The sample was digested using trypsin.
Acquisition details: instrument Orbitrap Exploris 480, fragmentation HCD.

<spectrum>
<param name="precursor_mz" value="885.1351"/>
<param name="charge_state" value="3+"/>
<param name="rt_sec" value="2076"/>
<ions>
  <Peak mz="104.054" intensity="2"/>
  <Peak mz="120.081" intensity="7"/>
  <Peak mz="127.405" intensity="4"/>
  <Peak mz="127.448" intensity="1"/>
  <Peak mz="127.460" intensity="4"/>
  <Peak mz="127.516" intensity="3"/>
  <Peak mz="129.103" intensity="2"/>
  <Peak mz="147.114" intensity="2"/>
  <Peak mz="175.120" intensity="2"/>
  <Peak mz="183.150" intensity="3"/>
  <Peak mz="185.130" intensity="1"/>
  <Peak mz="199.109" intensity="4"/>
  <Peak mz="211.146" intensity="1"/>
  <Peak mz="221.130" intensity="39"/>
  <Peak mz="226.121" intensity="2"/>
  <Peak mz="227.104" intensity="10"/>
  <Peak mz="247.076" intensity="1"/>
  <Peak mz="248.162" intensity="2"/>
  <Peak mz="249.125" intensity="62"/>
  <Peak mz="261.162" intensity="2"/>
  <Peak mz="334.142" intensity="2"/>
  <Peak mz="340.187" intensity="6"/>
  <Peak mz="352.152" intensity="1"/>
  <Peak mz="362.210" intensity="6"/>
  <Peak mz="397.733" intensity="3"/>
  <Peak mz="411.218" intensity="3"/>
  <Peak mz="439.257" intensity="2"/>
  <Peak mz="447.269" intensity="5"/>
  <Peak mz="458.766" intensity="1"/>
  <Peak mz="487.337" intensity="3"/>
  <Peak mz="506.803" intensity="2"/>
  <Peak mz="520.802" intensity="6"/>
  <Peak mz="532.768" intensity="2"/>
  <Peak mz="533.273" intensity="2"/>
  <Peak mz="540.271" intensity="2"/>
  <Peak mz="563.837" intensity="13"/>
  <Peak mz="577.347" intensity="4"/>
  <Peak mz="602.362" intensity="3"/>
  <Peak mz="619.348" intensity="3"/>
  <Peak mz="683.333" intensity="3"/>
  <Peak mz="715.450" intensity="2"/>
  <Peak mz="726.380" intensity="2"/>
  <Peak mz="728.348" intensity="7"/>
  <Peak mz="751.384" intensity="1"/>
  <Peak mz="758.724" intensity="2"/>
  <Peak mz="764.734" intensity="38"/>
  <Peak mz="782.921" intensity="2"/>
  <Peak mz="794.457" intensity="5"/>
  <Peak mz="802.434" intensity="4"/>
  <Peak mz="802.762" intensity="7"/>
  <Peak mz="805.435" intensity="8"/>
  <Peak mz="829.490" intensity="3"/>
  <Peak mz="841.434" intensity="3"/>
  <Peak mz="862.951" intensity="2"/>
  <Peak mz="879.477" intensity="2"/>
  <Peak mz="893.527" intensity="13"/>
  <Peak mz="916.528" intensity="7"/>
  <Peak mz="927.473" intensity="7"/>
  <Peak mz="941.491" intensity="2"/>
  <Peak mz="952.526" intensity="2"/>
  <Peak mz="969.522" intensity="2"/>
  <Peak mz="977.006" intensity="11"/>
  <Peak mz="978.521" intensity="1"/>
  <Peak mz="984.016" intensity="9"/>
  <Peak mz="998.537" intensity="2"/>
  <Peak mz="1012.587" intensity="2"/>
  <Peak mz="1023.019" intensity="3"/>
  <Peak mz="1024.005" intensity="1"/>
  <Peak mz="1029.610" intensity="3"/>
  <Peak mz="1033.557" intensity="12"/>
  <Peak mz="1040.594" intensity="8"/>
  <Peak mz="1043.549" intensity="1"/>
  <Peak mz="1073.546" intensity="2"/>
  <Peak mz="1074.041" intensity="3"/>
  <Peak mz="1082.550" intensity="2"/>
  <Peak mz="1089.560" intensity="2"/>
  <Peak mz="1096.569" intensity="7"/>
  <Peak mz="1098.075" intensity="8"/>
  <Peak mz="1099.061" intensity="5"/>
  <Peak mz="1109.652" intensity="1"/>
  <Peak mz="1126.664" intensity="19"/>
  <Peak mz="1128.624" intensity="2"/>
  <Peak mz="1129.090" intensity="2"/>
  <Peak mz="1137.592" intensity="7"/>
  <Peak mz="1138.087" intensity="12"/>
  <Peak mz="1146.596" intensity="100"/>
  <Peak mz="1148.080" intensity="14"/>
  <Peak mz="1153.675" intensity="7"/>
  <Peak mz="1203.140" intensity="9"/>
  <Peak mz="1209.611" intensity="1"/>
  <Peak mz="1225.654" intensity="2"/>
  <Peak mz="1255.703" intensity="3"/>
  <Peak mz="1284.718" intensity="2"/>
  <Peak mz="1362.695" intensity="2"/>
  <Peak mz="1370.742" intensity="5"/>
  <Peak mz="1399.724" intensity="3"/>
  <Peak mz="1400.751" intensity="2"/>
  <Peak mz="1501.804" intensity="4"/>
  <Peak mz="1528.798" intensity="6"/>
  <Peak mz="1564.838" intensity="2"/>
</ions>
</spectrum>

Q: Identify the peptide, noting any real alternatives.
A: TFIPEIVEDLRQENKLSTEYTK
Certainty: near certain, 99%

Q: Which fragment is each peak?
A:
147.114,y1 +K
248.162,y2 +T
540.271,y4 +EY
728.348,y6 +ST
841.434,y7 +L
805.435,y13^2
862.951,y14^2 +D
927.473,y15^2 +E
977.006,y16^2 +V
1033.557,y17^2 +I
1098.075,y18^2 +E
1146.596,y19^2 +P
764.734,y19^3
1203.140,y20^2 +I
802.434,y20^3
249.125,b2 +TF
362.210,b3 +I
129.103,y1-18
1089.560,y18-17^2
1137.592,y19-18^2
1138.087,y19-17^2
998.537,b17-17^2
221.130,a2
183.150,IP-28 internal
199.109,PE-28 internal
211.146,IP internal
227.104,PE internal
261.162,FI internal
340.187,IPE internal
439.257,PEIV internal
683.333,PEIVED internal
120.081,immonium F
802.762,y20^3+i